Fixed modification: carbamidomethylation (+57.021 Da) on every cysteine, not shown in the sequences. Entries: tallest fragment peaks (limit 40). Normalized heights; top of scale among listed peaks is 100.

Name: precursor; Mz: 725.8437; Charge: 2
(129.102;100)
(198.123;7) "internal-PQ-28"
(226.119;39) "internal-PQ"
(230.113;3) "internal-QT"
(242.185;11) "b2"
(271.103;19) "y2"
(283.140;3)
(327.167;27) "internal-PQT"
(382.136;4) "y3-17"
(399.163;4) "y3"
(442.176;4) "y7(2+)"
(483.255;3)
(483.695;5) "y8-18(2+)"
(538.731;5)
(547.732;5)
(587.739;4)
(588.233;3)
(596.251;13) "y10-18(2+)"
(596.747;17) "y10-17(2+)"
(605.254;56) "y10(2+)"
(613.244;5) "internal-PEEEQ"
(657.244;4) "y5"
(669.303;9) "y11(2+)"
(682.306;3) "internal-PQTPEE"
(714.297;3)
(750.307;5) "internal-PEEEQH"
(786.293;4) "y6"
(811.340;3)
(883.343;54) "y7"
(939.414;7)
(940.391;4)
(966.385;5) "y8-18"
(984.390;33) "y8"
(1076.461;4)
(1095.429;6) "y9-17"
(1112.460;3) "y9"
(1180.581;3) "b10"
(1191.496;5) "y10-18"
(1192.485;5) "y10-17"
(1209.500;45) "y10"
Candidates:
1) LKPQTPEEEQHD	0.99
Elemental formula: C61H95N17O24
Precursor mass error: -0.5 ppm
Matched intensity: 73%
From protein: UDP-N-acetylmuramate--L-alanine ligase (murC, P65471)
Position in protein: 480-491
Protein's organism: Escherichia coli

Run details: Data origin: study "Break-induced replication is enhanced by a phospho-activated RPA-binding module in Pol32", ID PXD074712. Organisms in this study: Escherichia coli and Saccharomyces cerevisiae. Experimental condition: material: recombinant Trx-Pol32 RBM (aa 248-264) fusion protein expressed in E. coli; treatment: in vitro kinase reaction with TAP-tagged Cka2. The digestion used trypsin. Note that the data were acquired on Orbitrap Exploris 480 with HCD fragmentation.